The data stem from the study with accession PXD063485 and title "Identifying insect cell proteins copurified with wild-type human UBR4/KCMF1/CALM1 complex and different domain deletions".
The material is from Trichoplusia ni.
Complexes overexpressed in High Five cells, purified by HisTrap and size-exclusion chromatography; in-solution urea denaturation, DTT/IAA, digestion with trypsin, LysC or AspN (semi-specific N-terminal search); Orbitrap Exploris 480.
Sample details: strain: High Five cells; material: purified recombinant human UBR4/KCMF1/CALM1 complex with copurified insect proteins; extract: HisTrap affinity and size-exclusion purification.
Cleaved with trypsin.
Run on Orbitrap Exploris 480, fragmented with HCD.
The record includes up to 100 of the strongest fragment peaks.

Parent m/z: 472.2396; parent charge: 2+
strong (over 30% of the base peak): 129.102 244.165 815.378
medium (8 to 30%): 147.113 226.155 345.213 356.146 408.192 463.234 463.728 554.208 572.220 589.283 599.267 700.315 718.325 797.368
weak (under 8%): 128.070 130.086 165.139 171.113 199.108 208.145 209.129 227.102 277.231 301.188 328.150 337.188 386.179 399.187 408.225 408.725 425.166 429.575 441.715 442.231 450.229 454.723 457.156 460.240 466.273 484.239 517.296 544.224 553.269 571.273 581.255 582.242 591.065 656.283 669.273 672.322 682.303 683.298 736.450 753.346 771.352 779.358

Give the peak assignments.
147.113 -> y1 | 244.165 -> y2 | 345.213 -> y3 | 460.240 -> y4 | 589.283 -> y5 | 718.325 -> y6 | 815.378 -> y7 | 408.192 -> y7²⁺ | 226.155 -> b2 | 484.239 -> b4 | 599.267 -> b5 | 700.315 -> b6 | 797.368 -> b7 | 399.187 -> b7²⁺ | 129.102 -> y1-H2O | 130.086 -> y1-NH3 | 442.231 -> y4-H2O | 571.273 -> y5-H2O | 208.145 -> b2-H2O | 209.129 -> b2-NH3 | 337.188 -> b3-H2O | 581.255 -> b5-H2O | 582.242 -> b5-NH3 | 682.303 -> b6-H2O | 779.358 -> b7-H2O | 672.322 -> a6 | 463.234 -> p-H2O²⁺ | 463.728 -> p-NH3²⁺ | 171.113 -> internal-TP-CO | 199.108 -> internal-TP | 227.102 -> internal-PE | 356.146 -> internal-PEE | 572.220 -> internal-PEEDT | 669.273 -> internal-PEEDTP

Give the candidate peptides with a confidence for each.
1) KPEEDTPK: confident, 99%